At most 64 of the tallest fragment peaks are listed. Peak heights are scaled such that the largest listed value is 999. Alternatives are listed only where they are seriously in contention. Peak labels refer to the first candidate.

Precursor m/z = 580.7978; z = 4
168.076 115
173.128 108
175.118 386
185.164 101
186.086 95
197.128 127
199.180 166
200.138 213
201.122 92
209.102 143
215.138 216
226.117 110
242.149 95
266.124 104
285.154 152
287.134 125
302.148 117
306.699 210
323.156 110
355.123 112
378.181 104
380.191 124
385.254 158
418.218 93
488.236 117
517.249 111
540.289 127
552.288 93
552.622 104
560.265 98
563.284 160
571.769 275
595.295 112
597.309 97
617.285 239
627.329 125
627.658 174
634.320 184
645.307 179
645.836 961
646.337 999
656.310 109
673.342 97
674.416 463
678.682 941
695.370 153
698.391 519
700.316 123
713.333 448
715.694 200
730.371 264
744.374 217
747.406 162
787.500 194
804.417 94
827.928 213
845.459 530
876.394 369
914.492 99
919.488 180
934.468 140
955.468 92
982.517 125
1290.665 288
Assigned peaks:
y1 +R 175.118
y3 +PI 385.254
y6 +GQQ 698.391
y7 +F 845.459
y8 +H 982.517
y9++ +P 540.289
y11++ +GG 597.309
y12 +P 1290.665
y12++ 645.836
y13++ +V 695.370
y15++ +HQ 827.928
y15+++ 552.288
y17+++ +PQ 627.329
y18+++ +G 646.337
y19+++ +P 678.682
b3 +SAQ 287.134
internal-GQ 186.086
internal-VP 197.128
internal-QP 226.117
internal-QH 266.124
internal-QPGP 380.191
internal-PGPQH 517.249
internal-PGPQHQ 645.307
y15+++ isotope 552.622
y17+++ isotope 627.658
Peptide call: SAQPGPQHQVPGGPHFGQQPIR (confidence 0.99)
PTMs: none
Monoisotopic mass: 2319.1621 Da
Error: -0.0 ppm
Share of listed intensity explained: 51%
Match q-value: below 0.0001
Neutral mass: 2319.162 Da

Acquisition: This sample is of Sparus aurata origin. Experimental condition: material: skin mucus; treatment: hypoxia. The protein sample was treated with trypsin for digestion. Which instrument? Q Exactive.